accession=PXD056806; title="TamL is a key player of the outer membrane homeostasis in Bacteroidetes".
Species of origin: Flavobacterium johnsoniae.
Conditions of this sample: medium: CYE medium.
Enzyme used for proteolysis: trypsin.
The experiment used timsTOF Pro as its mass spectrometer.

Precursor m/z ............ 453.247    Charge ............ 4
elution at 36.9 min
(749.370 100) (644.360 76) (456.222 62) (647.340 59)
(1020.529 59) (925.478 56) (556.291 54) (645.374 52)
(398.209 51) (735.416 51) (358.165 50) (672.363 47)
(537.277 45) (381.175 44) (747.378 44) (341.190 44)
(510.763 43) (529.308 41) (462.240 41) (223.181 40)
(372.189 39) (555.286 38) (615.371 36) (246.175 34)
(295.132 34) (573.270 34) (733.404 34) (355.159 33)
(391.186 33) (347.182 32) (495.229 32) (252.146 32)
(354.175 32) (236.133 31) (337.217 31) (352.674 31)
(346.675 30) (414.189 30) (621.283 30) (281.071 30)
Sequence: SKPHLNIGTIGHVDHGK (confidence 90%)
Molecular formula: C79H128N26O23 | Theoretical neutral mass: 1808.9646 Da | Matched intensity: 27% | Bond coverage: 6 of 16 | Precursor neutral mass: 1808.959 Da | Order taken from the database: S1-I7, G8-I10, H15-K17
Peak annotations:
- 341.19: y_3 +HGK
- 456.22: y_4 +D
- 555.29: y_5 +V
- 346.68: y_6^2 +H
- 749.37: y_7 +G
- 1020.53: y_10 +GTI
- 510.76: y_10^2
- 537.28: y_5-H2O
- 672.36: y_13-NH3^2